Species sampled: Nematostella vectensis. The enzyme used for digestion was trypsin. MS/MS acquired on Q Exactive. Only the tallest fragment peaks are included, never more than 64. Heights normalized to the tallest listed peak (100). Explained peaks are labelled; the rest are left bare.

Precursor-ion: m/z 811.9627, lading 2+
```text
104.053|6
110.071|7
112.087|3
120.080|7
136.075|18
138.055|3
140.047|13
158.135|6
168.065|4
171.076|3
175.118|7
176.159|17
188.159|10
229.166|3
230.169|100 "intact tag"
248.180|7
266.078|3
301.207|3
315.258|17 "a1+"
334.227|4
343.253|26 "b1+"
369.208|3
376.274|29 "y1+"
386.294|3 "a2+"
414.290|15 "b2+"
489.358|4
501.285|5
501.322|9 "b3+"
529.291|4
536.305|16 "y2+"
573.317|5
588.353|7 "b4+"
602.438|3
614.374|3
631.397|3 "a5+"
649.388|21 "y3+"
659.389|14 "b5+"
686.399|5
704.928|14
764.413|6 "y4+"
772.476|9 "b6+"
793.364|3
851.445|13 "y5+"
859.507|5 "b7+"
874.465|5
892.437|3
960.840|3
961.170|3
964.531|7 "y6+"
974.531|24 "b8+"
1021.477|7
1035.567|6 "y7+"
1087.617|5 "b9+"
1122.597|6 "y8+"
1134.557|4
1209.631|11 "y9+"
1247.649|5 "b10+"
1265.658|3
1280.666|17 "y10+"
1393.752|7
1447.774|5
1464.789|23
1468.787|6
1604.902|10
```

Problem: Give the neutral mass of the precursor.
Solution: 1621.911 Da, calculated as (m/z − 1.00728) × 2.

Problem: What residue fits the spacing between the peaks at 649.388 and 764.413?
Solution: The residue mass of aspartate (D) is 115.027, which matches the gap of 115.025.

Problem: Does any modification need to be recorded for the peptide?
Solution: Yes, the peptide has a TMT 6/10/11-plex tag on the N-terminus, carbamidomethylation on C10 and a TMT 6/10/11-plex tag on K11.

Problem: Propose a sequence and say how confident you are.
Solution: [+229.1629]-IASSALSDIC[+57.0215]K[+229.1629] (confidence 99%)

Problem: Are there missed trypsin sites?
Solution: None present.

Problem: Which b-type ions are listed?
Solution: b1, b2, b3, b4, b5, b6, b7, b8, b9 and b10.

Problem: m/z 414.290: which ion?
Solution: m/z 414.290 is identified as b2+, representing the first 2 residues (IA), charge 1+.

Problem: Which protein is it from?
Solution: Sperm-associated antigen 6 (NEMVEDRAFT_v1g184716, A7S260), residues 186 to 196.